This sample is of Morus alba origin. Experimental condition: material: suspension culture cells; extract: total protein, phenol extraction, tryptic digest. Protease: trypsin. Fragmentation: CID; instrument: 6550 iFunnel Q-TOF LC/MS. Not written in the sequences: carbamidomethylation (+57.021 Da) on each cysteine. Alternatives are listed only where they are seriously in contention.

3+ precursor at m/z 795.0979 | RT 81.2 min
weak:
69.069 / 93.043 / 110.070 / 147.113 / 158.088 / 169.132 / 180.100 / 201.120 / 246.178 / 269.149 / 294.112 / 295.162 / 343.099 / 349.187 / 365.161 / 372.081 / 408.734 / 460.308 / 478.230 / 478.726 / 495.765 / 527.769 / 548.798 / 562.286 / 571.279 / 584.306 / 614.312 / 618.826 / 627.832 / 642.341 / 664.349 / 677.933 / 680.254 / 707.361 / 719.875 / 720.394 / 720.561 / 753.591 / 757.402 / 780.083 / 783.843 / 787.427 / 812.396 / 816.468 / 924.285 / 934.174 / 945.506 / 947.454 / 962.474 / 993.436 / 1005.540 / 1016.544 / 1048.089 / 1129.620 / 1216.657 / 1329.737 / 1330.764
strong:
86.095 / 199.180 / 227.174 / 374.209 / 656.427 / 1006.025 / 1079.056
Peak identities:
147.113 → y1
246.178 → y2
460.308 → y4
656.427 → y6
816.468 → y7
408.734 → y7 2+
945.506 → y8
1016.544 → y9
1129.620 → y10
1216.657 → y11
1329.737 → y12
1005.540 → y19 2+
1079.056 → y20 2+
757.402 → y21 3+
227.174 → b2
374.209 → b3
478.230 → b9 2+
527.769 → b10 2+
584.306 → b11 2+
627.832 → b12 2+
719.875 → b14 2+
962.474 → b18 2+
618.826 → b12-H2O 2+
199.180 → a2
201.120 → int(IS)
86.095 → Imm-L/I
110.070 → Imm-H
Ranked matches:
* LIM[Oxidation]GSVSNHVISLAECPVTIVK, probability 99%
PTMs: oxidation on M3; Chemical formula: C104H179N27O32S2; Calculated mass: 2382.2651 Da; Explained intensity: 58%; Backbone bonds with an ion: 14 of 21